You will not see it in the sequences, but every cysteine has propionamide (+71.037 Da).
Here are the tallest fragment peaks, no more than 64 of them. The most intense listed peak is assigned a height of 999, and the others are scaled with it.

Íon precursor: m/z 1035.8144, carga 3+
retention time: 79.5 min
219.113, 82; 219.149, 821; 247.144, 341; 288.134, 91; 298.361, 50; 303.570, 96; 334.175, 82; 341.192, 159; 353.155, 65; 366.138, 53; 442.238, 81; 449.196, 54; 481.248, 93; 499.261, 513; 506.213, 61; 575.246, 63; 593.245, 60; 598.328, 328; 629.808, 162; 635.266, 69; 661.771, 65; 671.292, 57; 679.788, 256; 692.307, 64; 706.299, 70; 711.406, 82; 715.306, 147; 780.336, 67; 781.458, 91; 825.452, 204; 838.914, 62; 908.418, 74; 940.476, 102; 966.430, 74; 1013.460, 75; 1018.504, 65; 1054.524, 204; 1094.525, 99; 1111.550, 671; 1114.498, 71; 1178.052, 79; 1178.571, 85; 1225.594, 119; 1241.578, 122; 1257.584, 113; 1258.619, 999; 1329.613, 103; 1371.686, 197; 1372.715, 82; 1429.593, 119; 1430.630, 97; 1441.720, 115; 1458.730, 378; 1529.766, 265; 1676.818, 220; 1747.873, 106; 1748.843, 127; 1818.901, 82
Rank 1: FVSDGSGTGM[Oxidation]GFQAAFASIFGNDNIVGTHGK
Confidence in the match: 0.99
PTMs: oxidation on M10
Theoretical neutral mass: 3104.4298 Da
Precursor error: -2.7 ppm
Bond coverage: 22 of 30
Protein: Cubilin (CUBN, F1MKV7)
Residues: 1829-1859
Organism: Bos taurus
Fragment matches:
- 219.11: internal AF
- 219.15: a2+
- 247.14: b2+
- 334.18: b3+
- 341.19: y3+
- 353.16: internal GTHG
- 442.24: y4+
- 449.20: b4+
- 481.25: y5-H2O+
- 499.26: y5+
- 506.21: b5+
- 575.25: b6-H2O+
- 593.25: b6+
- 598.33: y6+
- 629.81: y12++
- 711.41: y7+
- 825.45: y8+
- 838.91: y16++
- 940.48: y9+
- 1054.52: y10+
- 1094.53: y11-NH3+
- 1111.55: y11+
- 1178.05: y23++
- 1241.58: y12-NH3+
- 1258.62: y12+
- 1371.69: y13+
- 1429.59: b15+
- 1441.72: y14-NH3+
- 1458.73: y14+
- 1529.77: y15+
- 1676.82: y16+
- 1747.87: y17+
- 1818.90: y18+

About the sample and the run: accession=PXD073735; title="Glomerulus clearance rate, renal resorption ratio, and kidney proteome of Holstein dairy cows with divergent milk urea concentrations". Material from Bos taurus was analysed. Sample details: strain: German Holstein; material: kidney cortex and medulla; medium: total mixed ration, 15% crude protein. Protein digestion was performed with trypsin. These spectra were measured on Q Exactive HF.